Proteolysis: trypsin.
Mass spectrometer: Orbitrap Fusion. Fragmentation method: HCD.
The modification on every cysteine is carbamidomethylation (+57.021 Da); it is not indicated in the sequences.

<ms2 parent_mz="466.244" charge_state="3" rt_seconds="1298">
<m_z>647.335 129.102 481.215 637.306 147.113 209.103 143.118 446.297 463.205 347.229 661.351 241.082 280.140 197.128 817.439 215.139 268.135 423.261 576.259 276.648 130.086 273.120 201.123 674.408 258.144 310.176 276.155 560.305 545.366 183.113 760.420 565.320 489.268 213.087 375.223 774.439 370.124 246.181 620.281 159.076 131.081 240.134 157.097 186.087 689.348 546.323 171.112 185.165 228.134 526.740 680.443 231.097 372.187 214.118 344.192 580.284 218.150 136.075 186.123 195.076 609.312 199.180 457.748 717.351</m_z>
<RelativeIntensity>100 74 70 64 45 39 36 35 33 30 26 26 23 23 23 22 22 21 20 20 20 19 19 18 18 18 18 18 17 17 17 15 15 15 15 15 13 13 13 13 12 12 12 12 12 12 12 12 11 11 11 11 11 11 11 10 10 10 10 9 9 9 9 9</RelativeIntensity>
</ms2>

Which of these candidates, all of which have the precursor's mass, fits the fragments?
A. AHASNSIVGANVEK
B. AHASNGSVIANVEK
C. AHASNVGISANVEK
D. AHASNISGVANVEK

AHASNVGISANVEK, listed as C.

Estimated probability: 99%
Peak assignments: 647.34 = y6; 129.10 = y1-H2O; 481.22 = b5; 637.31 = b7; 147.11 = y1; 209.10 = b2; 143.12 = internal GI-CO; 463.21 = b5-H2O; 280.14 = b3; 817.44 = y8; 130.09 = y1-NH3; 273.12 = internal ASN; 201.12 = internal IS; 258.14 = y2-H2O; 276.16 = y2; 560.31 = y5; 183.11 = internal IS-H2O; 760.42 = y7; 489.27 = y4; 375.22 = y3; 620.28 = b7-NH3; 159.08 = internal AS; 131.08 = internal AS-CO; 157.10 = internal VG; 186.09 = internal AN; 171.11 = internal GI; 372.19 = internal ASNV; 214.12 = internal NV; 580.28 = b6; 186.12 = internal NV-CO; 609.31 = a7